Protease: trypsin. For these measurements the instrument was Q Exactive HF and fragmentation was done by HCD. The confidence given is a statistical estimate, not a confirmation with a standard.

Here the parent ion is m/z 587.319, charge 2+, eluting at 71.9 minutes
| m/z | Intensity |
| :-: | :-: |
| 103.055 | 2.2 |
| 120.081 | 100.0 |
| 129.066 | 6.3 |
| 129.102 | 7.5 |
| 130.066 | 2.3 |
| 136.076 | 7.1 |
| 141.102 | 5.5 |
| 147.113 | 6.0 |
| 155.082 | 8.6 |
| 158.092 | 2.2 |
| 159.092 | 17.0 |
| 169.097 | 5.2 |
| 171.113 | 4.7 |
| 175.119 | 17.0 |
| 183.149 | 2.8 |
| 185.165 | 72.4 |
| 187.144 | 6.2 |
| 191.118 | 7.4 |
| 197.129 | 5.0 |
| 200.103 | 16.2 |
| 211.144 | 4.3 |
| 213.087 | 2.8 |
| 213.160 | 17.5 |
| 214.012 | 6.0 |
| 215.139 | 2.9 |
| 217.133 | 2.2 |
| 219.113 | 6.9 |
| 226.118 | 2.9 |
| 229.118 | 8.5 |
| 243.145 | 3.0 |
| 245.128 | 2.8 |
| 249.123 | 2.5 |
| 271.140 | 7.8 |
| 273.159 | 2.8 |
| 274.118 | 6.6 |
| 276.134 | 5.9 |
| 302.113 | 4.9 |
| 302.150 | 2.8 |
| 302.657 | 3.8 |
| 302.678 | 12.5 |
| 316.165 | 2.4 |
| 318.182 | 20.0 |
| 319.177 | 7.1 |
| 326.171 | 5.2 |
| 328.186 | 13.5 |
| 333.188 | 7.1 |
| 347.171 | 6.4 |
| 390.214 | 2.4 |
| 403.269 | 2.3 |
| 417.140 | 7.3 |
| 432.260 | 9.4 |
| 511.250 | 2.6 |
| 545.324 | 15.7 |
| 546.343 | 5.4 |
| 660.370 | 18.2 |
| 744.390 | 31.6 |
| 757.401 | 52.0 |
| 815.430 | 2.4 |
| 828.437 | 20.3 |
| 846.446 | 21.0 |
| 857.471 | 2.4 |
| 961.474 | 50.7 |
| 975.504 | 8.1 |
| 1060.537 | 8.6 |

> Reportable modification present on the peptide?
No modification to report.

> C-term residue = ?
Arginine [R].

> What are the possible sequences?
IVDWDIVASR 99%

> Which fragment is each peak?
y1-NH3: 158.092
immonium W: 159.092
y1: 175.119
a2: 185.165
b2: 213.160
y3-NH3: 316.165
b3: 328.186
y3: 333.188
internal-DWD: 417.140
y4: 432.260
y6: 660.370
y7-H2O: 828.437
y7: 846.446
y8: 961.474
y9: 1060.537

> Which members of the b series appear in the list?
b2 and b3.

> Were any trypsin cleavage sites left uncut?
None present.

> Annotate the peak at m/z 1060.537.
That's y9 at m/z 1060.537, in other words the last 9 residues (VDWDIVASR), charge 1+.